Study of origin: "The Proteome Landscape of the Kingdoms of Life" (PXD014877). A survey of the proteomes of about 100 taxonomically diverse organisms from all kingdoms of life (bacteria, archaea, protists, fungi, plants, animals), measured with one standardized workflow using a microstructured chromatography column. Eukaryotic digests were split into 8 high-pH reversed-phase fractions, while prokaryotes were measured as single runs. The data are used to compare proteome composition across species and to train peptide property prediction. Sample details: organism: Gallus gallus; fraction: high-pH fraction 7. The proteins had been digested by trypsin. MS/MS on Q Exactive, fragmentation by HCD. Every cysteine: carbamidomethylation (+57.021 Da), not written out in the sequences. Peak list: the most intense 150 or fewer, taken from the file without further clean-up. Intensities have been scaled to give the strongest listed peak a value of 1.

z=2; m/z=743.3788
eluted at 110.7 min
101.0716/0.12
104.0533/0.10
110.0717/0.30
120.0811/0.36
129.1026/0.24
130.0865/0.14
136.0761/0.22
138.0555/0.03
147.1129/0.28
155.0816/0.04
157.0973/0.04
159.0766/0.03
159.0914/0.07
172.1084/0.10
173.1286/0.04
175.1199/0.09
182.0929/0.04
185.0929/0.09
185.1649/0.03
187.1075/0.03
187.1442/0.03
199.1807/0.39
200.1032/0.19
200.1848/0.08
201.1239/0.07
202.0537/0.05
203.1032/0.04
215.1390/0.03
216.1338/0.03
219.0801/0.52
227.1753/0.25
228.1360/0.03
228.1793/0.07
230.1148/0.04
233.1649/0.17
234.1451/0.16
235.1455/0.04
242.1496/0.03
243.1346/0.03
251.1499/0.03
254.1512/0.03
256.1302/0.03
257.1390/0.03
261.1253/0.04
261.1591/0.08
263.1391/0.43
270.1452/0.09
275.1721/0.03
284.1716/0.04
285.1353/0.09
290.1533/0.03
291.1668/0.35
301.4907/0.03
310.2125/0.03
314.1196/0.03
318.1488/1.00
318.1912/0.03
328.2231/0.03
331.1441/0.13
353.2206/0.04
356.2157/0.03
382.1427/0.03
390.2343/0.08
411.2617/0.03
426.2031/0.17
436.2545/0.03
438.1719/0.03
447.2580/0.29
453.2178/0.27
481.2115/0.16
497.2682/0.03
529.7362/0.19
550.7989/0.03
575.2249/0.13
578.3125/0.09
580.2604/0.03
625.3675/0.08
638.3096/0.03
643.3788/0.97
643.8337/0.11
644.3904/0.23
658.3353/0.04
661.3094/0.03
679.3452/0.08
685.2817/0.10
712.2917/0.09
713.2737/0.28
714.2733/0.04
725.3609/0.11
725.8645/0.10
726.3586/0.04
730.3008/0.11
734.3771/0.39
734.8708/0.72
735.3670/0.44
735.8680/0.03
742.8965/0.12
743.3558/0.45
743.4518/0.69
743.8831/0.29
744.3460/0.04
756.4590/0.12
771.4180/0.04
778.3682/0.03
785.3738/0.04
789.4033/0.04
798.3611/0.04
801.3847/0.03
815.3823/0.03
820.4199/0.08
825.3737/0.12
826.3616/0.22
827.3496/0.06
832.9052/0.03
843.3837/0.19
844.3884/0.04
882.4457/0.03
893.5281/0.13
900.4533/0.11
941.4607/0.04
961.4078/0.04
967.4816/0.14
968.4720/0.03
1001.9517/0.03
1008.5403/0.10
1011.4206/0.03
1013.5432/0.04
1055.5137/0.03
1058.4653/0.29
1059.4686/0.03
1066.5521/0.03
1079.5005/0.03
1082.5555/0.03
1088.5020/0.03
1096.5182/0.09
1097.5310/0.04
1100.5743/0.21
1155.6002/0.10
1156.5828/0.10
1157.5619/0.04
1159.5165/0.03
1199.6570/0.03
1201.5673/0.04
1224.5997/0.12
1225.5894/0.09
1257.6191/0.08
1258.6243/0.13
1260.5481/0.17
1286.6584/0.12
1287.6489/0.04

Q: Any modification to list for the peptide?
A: No.

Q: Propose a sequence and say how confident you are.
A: QAMFDHIPVGVGSK 99%

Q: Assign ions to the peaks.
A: a1 = 101.0716 | immonium M = 104.0533 | immonium H = 110.0717 | immonium F = 120.0811 | y1-18 = 129.1026 | y1-17 = 130.0865 | y1 = 147.1129 | int VG = 157.0973 | a2 = 172.1084 | b2-18 = 182.0929 | b2 = 200.1032 | y2-18 = 216.1338 | y2 = 234.1451 | int HI = 251.1499 | int PVG = 254.1512 | y3 = 291.1668 | int IPV = 310.2125 | b3-17 = 314.1196 | b3 = 331.1441 | int PVGV = 353.2206 | y4 = 390.2343 | y5 = 447.2580 | b5-18 = 575.2249 | y11^2 = 578.3125 | y7-18 = 625.3675 | y7 = 643.3788 | y12^2 = 643.8337 | y13^2 = 679.3452 | b6-18 = 712.2917 | b6-17 = 713.2737 | b6-17 M+1 = 714.2733 | b6 = 730.3008 | prec-18^2 = 734.3771 | prec-17^2 = 734.8708 | prec-17^2 M+1 = 735.3670 | prec-17^2 M+2 = 735.8680 | y8 = 756.4590 | b7-18 = 825.3737 | b7-17 = 826.3616 | b7 = 843.3837 | b7 M+1 = 844.3884 | y9 = 893.5281 | y10 = 1008.5403 | b10-17 = 1079.5005 | b10 = 1096.5182 | b10 M+1 = 1097.5310 | y12 = 1286.6584